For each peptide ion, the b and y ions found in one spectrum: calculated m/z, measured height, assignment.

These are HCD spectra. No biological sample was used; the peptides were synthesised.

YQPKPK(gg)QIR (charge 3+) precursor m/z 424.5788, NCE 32
> 175.119: 4.0 (y(1))
> 288.203: 1.0 (y(2))
> 292.129: 9.0 (b(2))
> 378.230: 33.0 (y(5)²⁺)
> 416.262: 3.0 (y(3))
> 442.277: 12.0 (y(6)²⁺)
> 490.804: 32.0 (y(7)²⁺)
> 658.399: 4.0 (y(4))
> 755.452: 100.0 (y(5))
> 883.547: 5.0 (y(6))

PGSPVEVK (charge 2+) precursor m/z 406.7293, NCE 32
> 147.113: 69.0 (y(1))
> 155.081: 72.0 (b(2))
> 242.114: 57.0 (b(3))
> 246.181: 72.0 (y(2))
> 286.176: 11.0 (y(5)²⁺)
> 329.692: 1.0 (y(6)²⁺)
> 339.166: 10.0 (b(4))
> 375.224: 25.0 (y(3))
> 438.235: 23.0 (b(5))
> 474.292: 10.0 (y(4))
> 567.277: 28.0 (b(6))
> 571.345: 67.0 (y(5))
> 658.377: 30.0 (y(6))
> 666.346: 2.0 (b(7))
> 715.398: 100.0 (y(7))

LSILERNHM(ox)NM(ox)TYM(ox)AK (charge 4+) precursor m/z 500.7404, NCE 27
> 147.113: 2.0 (y(1))
> 201.123: 11.0 (b(2))
> 365.185: 1.0 (y(3))
> 519.209: 2.0 (y(8)²⁺)
> 525.223: 1.0 (y(12)³⁺)
> 528.249: 3.0 (y(4))
> 562.918: 14.0 (y(13)³⁺)
> 587.738: 1.0 (y(9)²⁺)
> 594.937: 7.0 (b(14)³⁺)
> 600.613: 42.0 (y(14)³⁺)
> 612.811: 1.0 (b(10)²⁺)
> 629.296: 4.0 (y(5))
> 629.623: 100.0 (y(15)³⁺)
> 722.810: 1.0 (y(11)²⁺)
> 787.331: 4.0 (y(12)²⁺)
> 843.873: 7.0 (y(13)²⁺)
> 890.375: 2.0 (y(7))

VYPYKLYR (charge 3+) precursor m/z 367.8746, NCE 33
> 175.119: 97.0 (y(1))
> 263.139: 4.0 (b(2))
> 338.182: 23.0 (y(2))
> 371.716: 5.0 (y(5)²⁺)
> 420.242: 25.0 (y(6)²⁺)
> 451.266: 52.0 (y(3))
> 579.361: 91.0 (y(4))
> 742.425: 100.0 (y(5))
> 839.477: 9.0 (y(6))

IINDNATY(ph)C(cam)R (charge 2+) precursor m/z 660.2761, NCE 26
> 175.119: 4.0 (y(1))
> 227.175: 38.0 (b(2))
> 335.150: 8.0 (y(2))
> 341.218: 10.0 (b(3))
> 432.657: 2.0 (y(6)²⁺)
> 456.245: 8.0 (b(4))
> 490.171: 1.0 (y(7)²⁺)
> 547.192: 27.0 (y(8)²⁺)
> 570.288: 4.0 (b(5))
> 578.179: 19.0 (y(3))
> 603.734: 17.0 (y(9)²⁺)
> 641.325: 5.0 (b(6))
> 679.227: 43.0 (y(4))
> 750.264: 32.0 (y(5))
> 864.307: 28.0 (y(6))
> 979.334: 28.0 (y(7))
> 1093.377: 100.0 (y(8))
> 1206.461: 5.0 (y(9))

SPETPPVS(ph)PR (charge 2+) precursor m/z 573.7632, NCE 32
> 175.119: 17.0 (y(1))
> 185.092: 39.0 (b(2))
> 272.172: 64.0 (y(2))
> 314.135: 43.0 (b(3))
> 366.676: 34.0 (y(6)²⁺)
> 415.182: 27.0 (b(4))
> 417.199: 3.0 (y(7)²⁺)
> 530.247: 4.0 (y(9)²⁺)
> 538.238: 4.0 (y(4))
> 635.291: 15.0 (y(5))
> 732.344: 100.0 (y(6))
> 833.392: 13.0 (y(7))
> 962.434: 5.0 (y(8))

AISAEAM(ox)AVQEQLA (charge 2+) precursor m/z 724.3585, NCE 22
> 185.128: 26.8 (b(2))
> 203.139: 76.3 (y(2))
> 272.160: 10.3 (b(3))
> 331.198: 19.6 (y(3))
> 343.198: 8.2 (b(4))
> 460.240: 14.4 (y(4))
> 472.240: 37.1 (b(5))
> 543.277: 20.6 (b(6))
> 588.299: 44.3 (y(5))
> 690.313: 46.4 (b(7))
> 758.404: 11.3 (y(7))
> 761.350: 37.1 (b(8))
> 860.418: 100.0 (b(9))
> 976.477: 11.3 (y(9))
> 988.477: 54.6 (b(10))
> 1117.519: 42.2 (b(11))
> 1245.578: 73.2 (b(12))

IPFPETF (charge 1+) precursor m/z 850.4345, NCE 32
> 166.086: 6.0 (y(1))
> 211.144: 29.0 (b(2))
> 267.134: 22.0 (y(2))
> 358.213: 12.0 (b(3))
> 396.177: 4.0 (y(3))
> 455.265: 7.0 (b(4))
> 493.229: 100.0 (y(4))
> 584.308: 5.0 (b(5))
> 640.298: 17.0 (y(5))
> 685.356: 3.0 (b(6))
> 737.350: 20.0 (y(6))

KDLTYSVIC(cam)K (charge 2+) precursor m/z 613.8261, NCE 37
> 147.113: 22.0 (y(1))
> 244.129: 19.0 (b(2))
> 307.143: 100.0 (y(2))
> 357.213: 12.0 (b(3))
> 420.228: 40.0 (y(3))
> 458.261: 4.0 (b(4))
> 519.296: 9.0 (y(4))
> 606.328: 18.0 (y(5))
> 621.324: 4.0 (b(5))
> 708.356: 9.0 (b(6))
> 769.391: 14.0 (y(6))
> 807.425: 15.0 (b(7))
> 870.439: 14.0 (y(7))
> 920.509: 4.0 (b(8))
> 983.523: 8.0 (y(8))
> 1080.539: 2.0 (b(9))
> 1098.550: 12.0 (y(9))

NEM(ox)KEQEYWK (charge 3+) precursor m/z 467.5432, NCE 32
> 147.113: 87.0 (y(1))
> 244.093: 11.0 (b(2))
> 248.631: 5.0 (y(3)²⁺)
> 333.192: 100.0 (y(2))
> 391.128: 3.0 (b(3))
> 496.255: 70.0 (y(3))
> 505.751: 34.0 (y(7)²⁺)
> 579.268: 32.0 (y(8)²⁺)
> 625.298: 40.0 (y(4))
> 643.790: 3.0 (y(9)²⁺)
> 648.266: 2.0 (b(5))
> 753.357: 25.0 (y(5))
> 776.324: 1.0 (b(6))
> 882.399: 45.0 (y(6))
> 905.367: 2.0 (b(7))
> 1010.494: 11.0 (y(7))
> 1068.430: 1.0 (b(8))

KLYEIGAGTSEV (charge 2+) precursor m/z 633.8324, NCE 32
> 118.086: 94.3 (y(1))
> 242.186: 32.1 (b(2))
> 247.129: 32.1 (y(2))
> 334.161: 28.3 (y(3))
> 352.703: 15.1 (b(6)²⁺)
> 388.221: 28.3 (b(7)²⁺)
> 405.250: 30.2 (b(3))
> 534.292: 52.8 (b(4))
> 620.289: 22.6 (y(7))
> 647.376: 100.0 (b(5))
> 704.398: 67.9 (b(6))
> 733.373: 17.0 (y(8))
> 775.435: 100.0 (b(7))
> 832.456: 79.2 (b(8))
> 933.504: 71.7 (b(9))
> 1020.536: 50.9 (b(10))
> 1149.579: 52.8 (b(11))

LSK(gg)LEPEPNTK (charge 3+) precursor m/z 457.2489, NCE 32
> 147.113: 4.0 (y(1))
> 201.123: 5.0 (b(2))
> 230.132: 6.0 (y(4)²⁺)
> 248.160: 11.0 (y(2))
> 343.179: 23.0 (y(6)²⁺)
> 362.203: 8.0 (y(3))
> 443.261: 12.0 (b(3))
> 459.256: 100.0 (y(4))
> 556.345: 6.0 (b(4))
> 588.299: 6.0 (y(5))
> 685.352: 48.0 (y(6))
> 927.478: 2.0 (y(8))